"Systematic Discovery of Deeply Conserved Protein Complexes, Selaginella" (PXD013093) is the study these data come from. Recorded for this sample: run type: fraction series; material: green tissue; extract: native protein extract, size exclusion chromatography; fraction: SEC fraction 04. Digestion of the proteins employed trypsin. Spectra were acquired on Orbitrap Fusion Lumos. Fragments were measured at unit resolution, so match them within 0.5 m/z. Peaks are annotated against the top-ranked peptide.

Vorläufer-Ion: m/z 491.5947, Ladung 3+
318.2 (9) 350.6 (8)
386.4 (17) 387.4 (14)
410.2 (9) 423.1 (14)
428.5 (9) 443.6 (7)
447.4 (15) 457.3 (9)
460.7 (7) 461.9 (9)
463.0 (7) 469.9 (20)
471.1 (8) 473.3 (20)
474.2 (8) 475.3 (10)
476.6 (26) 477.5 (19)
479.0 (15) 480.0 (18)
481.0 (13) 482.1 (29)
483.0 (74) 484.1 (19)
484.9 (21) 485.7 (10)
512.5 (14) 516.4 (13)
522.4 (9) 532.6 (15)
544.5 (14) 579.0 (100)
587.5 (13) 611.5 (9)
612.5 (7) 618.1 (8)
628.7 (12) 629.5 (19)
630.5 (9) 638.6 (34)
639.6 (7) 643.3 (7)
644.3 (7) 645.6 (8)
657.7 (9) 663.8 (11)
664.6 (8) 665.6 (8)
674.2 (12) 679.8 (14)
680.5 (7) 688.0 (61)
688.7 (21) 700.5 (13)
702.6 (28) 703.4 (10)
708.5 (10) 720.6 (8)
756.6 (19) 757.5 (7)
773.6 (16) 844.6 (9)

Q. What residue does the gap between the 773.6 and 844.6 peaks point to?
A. The gap comes to 71.0. The residue that fits is alanine (A), residue mass 71.0.

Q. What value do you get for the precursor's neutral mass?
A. From (m/z − 1.00728) × 3 we get 1471.762 Da.

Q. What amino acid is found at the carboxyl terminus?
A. K, lysine.

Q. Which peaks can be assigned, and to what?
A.
ion	m/z
y6	587.5
y7	702.6
y8	773.6
y9	844.6
y9²⁺	423.1
y14²⁺	680.5
b6	629.5
b7	700.5
b8²⁺	386.4
b13²⁺	628.7
y5 or b5	516.4
b6 13C	630.5
y7 13C	703.4

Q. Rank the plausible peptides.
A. LNSNSLAADANALAK
Confidence: confident, 99%